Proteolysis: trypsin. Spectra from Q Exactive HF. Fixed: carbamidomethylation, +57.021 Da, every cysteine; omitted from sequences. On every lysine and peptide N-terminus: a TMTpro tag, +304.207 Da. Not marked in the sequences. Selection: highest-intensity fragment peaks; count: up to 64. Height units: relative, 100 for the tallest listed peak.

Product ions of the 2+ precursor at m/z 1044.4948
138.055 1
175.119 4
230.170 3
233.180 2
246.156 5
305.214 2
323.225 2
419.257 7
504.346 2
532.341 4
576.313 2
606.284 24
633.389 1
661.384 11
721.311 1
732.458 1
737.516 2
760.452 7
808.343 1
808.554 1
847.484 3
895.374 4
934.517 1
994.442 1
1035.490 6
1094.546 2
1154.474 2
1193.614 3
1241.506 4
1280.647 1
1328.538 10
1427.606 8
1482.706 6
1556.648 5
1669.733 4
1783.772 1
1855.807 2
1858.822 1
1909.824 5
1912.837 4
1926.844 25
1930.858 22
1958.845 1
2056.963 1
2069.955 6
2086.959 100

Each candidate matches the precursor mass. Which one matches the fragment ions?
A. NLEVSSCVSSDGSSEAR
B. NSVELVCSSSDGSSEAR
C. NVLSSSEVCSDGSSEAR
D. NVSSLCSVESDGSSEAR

A, NLEVSSCVSSDGSSEAR. b and y ions with a match: 23 for A, 13 for B, 9 for C and 9 for D.

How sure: confident, 99%
Labelled peaks: 175.119: y1, 246.156: y2, 606.284: y6, 721.311: y7, 808.343: y8, 895.374: y9, 994.442: y10, 1154.474: y11, 1241.506: y12, 1328.538: y13, 1427.606: y14, 1556.648: y15, 1669.733: y16, 419.257: b1, 532.341: b2, 661.384: b3, 760.452: b4, 847.484: b5, 934.517: b6, 1094.546: b7, 1193.614: b8, 1280.647: b9, 1482.706: b11, 504.346: a2, 633.389: a3, 732.458: a4, 1035.490: prec-18^2, 305.214: intact tag